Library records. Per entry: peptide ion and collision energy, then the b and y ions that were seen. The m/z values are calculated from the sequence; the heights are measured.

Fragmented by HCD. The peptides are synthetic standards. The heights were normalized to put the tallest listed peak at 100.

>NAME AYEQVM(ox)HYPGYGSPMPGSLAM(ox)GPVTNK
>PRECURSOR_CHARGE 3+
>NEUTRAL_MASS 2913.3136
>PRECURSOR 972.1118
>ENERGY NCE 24
mz  Intensity  Annotation
147.113  2  y1
235.108  6  b2
261.156  9  y2
362.203  16  y3
364.150  2  b3
381.694  1  y7(2+)
492.209  4  b4
558.325  7  y5
591.277  6  b5
594.308  100  y12(2+)
596.758  3  b10(2+)
615.346  20  y6
659.828  2  y13(2+)
678.290  4  b11(2+)
706.801  4  b12(2+)
708.355  47  y14(2+)
738.313  2  b6
750.317  11  b13(2+)
751.871  6  y15(2+)
762.381  11  y7
780.381  4  y16(2+)
798.843  7  b14(2+)
833.419  20  y8
861.913  1  y17(2+)
864.363  15  b15(2+)
875.372  2  b7
912.890  1  b16(2+)
938.950  7  y19(2+)
941.400  3  b17(2+)
946.503  11  y9
984.916  3  b18(2+)
1033.535  6  y10
1038.435  17  b8
1041.458  2  b19(2+)
1076.977  3  b20(2+)
1089.011  1  y21(2+)
1090.556  6  y11
1135.488  1  b9
1150.495  3  b21(2+)
1162.529  3  y22(2+)
1179.005  2  b22(2+)
1187.609  94  y12
1192.509  4  b10
1212.063  2  y23(2+)
1276.093  2  y24(2+)
1277.066  2  b24(2+)
1318.649  4  y13
1327.590  1  b25(2+)
1340.614  8  y25(2+)
1355.573  7  b11
1384.611  1  b26(2+)
1412.594  5  b12
1415.702  11  y14
1499.626  19  b13
1559.756  1  y16
1727.719  14  b15

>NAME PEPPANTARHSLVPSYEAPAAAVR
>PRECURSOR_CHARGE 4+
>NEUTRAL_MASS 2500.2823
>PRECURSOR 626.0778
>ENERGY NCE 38
mz  Intensity  Annotation
175.119  16  y1
227.103  25  b2
274.187  2  y2
292.679  30  y6(2+)
324.155  4  b3
328.198  5  y7(2+)
345.224  6  y3
386.860  2  b11(3+)
416.262  16  y4
467.741  3  b9(2+)
487.299  28  y5
523.279  40  y15(3+)
536.270  2  b10(2+)
579.786  5  b11(2+)
584.352  100  y6
636.328  13  b12(2+)
655.389  33  y7
685.862  18  b13(2+)
777.905  3  b15(2+)
784.431  16  y8
947.495  7  y9
948.508  4  y18(2+)
1034.526  7  y10
1089.574  2  y21(2+)
1131.579  8  y11
1370.718  2  b13

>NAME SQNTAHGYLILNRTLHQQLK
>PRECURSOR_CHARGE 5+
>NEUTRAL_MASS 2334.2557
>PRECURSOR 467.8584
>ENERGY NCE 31
mz  Intensity  Annotation
147.113  30  y1
216.098  33  b2
260.197  10  y2
327.190  8  y5(2+)
388.255  6  y3
417.582  9  y10(3+)
492.972  7  y12(3+)
516.314  16  y4
543.272  5  b10(2+)
566.333  11  y14(3+)
569.328  32  y9(2+)
612.020  38  y15(3+)
625.870  100  y10(2+)
635.699  12  y16(3+)
653.373  12  y5
669.381  9  y17(3+)
682.412  55  y11(2+)
738.954  19  y12(2+)
848.996  16  y14(2+)

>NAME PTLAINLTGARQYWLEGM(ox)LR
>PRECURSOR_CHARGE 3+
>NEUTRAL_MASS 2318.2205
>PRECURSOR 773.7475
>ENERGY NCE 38
mz  Intensity  Annotation
175.119  45  y1
199.108  100  b2
288.203  14  y2
312.192  63  b3
383.229  59  b4
492.260  12  y4
610.356  7  b6
734.387  8  y6
798.901  11  y13(2+)
855.443  12  y14(2+)
912.465  22  y15(2+)
969.007  14  y16(2+)
1004.525  19  y17(2+)
1061.067  15  y18(2+)
1111.591  11  y19(2+)